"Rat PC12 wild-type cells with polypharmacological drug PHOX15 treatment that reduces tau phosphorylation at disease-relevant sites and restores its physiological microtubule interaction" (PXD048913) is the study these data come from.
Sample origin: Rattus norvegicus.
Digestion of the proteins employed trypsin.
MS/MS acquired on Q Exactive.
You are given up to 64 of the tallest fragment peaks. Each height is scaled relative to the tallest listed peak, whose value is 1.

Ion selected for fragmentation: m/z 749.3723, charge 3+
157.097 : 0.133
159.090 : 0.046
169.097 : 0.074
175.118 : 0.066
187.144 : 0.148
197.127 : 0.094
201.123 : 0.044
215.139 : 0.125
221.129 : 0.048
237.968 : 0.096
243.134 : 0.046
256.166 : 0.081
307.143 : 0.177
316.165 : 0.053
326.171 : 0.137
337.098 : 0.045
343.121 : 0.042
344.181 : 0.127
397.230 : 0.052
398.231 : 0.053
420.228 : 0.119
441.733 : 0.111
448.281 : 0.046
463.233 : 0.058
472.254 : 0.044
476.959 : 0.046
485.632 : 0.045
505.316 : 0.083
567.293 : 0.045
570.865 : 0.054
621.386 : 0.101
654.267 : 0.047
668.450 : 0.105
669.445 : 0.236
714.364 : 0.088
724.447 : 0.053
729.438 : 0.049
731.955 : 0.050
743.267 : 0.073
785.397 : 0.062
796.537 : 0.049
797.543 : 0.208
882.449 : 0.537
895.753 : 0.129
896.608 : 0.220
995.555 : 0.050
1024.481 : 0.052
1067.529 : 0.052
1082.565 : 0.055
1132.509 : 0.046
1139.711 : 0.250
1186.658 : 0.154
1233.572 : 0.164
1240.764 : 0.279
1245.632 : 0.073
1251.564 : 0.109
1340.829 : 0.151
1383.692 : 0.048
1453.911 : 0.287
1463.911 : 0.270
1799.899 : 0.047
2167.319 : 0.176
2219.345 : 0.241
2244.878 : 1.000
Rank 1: LTELMFEHYSIPAFFLC[Carbamidomethyl]K - 99%
Formula: C107H156N22O27S2
Theoretical neutral mass: 2245.0952 Da
Precursor mass error: -0.0 ppm
Backbone bonds with an ion: 11 of 17
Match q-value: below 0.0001
Precursor neutral mass: 2245.095 Da
Marked peaks: [(187.144, "a2"), (197.127, "b2-18"), (215.139, "b2"), (307.143, "y2"), (316.165, "internal PAF"), (326.171, "b3-18"), (344.181, "b3"), (420.228, "y3"), (441.733, "y7(2+)"), (463.233, "internal PAFF"), (567.293, "y4"), (714.364, "y5"), (785.397, "y6"), (882.449, "y7"), (995.555, "y8"), (1082.565, "y9"), (1233.572, "b10-18"), (1245.632, "y10"), (1251.564, "b10")]